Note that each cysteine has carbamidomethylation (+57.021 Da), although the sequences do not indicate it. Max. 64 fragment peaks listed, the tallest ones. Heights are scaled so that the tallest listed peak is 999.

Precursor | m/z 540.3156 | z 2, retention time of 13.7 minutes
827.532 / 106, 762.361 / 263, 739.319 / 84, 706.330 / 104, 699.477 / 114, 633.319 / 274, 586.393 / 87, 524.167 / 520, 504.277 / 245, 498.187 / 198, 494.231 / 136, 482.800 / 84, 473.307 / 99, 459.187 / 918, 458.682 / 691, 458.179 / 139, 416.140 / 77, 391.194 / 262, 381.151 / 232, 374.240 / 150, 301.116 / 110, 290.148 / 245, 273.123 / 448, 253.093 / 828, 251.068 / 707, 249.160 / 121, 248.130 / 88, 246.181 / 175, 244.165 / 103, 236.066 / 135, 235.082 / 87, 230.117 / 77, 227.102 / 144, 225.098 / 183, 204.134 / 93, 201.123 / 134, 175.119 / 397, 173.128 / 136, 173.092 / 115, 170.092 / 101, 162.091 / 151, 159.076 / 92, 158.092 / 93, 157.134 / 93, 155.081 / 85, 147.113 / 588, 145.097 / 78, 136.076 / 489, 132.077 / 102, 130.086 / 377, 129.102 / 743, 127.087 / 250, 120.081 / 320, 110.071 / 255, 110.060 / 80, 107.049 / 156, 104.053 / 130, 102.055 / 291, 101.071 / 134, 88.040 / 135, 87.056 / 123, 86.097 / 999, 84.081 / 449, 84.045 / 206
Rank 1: DHQLIVGAVK
Confidence: 99%
Formula: C48H82N14O14
Theoretical neutral mass: 1078.6135 Da
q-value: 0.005
Precursor neutral mass: 1078.617 Da
Order not fixed by the main ion series: G7-A8
Fragment ions: 147.11 = y1 | 246.18 = y2 | 374.24 = y4 | 473.31 = y5 | 586.39 = y6 | 699.48 = y7 | 827.53 = y8 | 482.80 = y9^2 | 253.09 = b2 | 381.15 = b3 | 494.23 = b4 | 129.10 = y1-18 | 130.09 = y1-17 | 235.08 = b2-18 | 88.04 = a1 | 225.10 = a2 | 84.05 = imm. Q-17 | 84.08 = imm. K-17 | 86.10 = imm. L/I | 101.07 = imm. Q | 110.07 = imm. H

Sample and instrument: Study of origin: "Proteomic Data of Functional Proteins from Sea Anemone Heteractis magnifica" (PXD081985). Experimental condition: organism: Heteractis magnifica; material: tentacle tissue. Protease used: trypsin. Fragmentation was carried out by HCD, with Q Exactive as the instrument.